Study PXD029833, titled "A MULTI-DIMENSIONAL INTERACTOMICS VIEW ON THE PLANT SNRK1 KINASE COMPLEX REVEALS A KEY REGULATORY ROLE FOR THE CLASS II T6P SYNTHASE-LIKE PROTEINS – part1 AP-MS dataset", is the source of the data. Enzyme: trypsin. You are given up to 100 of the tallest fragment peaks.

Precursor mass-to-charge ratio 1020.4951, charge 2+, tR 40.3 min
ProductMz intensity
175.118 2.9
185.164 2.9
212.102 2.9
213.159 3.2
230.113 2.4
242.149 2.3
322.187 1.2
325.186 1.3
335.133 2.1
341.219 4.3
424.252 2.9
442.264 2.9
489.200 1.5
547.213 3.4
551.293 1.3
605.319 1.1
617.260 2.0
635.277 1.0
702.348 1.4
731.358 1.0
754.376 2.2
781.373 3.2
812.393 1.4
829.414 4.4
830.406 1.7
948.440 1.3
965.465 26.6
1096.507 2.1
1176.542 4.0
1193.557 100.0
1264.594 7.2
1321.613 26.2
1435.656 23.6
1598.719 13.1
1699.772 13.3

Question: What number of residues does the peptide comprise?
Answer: Its length is 18 residues.

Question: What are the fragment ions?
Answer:
| m/z | ion |
|---|---|
| 175.118 | y1 +R |
| 322.187 | y2 +F |
| 551.293 | y4 +QT |
| 781.373 | y6 +TE |
| 965.465 | y8 +PS |
| 1096.507 | y9 +M |
| 1193.557 | y10 +P |
| 1264.594 | y11 +A |
| 1321.613 | y12 +G |
| 1435.656 | y13 +N |
| 1598.719 | y14 +Y |
| 1699.772 | y15 +T |
| 213.159 | b2 +VL |
| 341.219 | b3 +Q |
| 442.264 | b4 +T |
| 948.440 | y8-17 |
| 424.252 | b4-18 |
| 702.348 | b6-17 |
| 829.414 | b8-18 |
| 830.406 | b8-17 |
| 185.164 | a2 |
| 212.102 | int(QT-18) |
| 230.113 | int(QT) |
| 242.149 | int(LQ) |
| 335.133 | int(YNG) |

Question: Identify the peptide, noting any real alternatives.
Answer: VLQTYNGAPMPSTEQTFR
Estimated probability: 0.99

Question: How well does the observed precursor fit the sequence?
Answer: The calculated value is m/z 1020.4964, and the resulting error is -1.3 ppm.

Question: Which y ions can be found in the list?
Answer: y1, y2, y4, y6, y8, y9, y10, y11, y12, y13, y14 and y15.

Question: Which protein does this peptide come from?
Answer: Polyadenylate-binding protein RBP45A (RBP45A, Q9FPJ8), residues 117 to 134 (other genes whose proteins hold it: 2).